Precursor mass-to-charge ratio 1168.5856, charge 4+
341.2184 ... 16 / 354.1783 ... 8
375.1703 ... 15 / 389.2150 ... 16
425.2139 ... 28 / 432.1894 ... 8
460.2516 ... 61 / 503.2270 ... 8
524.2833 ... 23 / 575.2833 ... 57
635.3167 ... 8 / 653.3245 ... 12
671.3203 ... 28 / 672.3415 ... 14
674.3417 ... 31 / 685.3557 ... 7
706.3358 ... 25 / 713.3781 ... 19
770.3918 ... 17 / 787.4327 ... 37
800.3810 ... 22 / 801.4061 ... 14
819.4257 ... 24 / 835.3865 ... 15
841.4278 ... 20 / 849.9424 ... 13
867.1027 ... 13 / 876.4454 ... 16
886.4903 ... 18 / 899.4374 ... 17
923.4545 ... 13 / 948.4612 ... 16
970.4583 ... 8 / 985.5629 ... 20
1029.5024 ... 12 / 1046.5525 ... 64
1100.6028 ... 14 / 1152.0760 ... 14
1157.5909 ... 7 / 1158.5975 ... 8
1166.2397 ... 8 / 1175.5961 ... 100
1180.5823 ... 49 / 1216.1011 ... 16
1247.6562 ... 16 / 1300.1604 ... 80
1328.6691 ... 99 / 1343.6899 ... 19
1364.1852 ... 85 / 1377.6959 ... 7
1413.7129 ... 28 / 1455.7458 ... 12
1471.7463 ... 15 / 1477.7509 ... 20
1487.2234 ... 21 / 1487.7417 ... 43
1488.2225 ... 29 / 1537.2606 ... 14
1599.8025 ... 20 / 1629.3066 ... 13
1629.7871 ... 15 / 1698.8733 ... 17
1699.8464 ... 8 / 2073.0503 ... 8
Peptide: VLLESRPLQYDNLEGISVWHDGQGIRITMISDDNFGWLQR, probability 45%; alternatively LAHYTATDPKHFQNFVLFTNYQFYVDEFEAFARTVLGDR, probability 20%
The evidence is split between these peptides.
Measured neutral mass: 4670.313 Da
Ion assignments for the first candidate:
* 1175.5961 = b20++
* 1364.1852 = y23-NH3++
* 841.4278 = b22+++

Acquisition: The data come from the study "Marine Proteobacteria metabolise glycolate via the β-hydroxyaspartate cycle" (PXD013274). Organism of origin: Paracoccus denitrificans PD1222. Digestion protease: trypsin. The spectra were recorded on Q Exactive.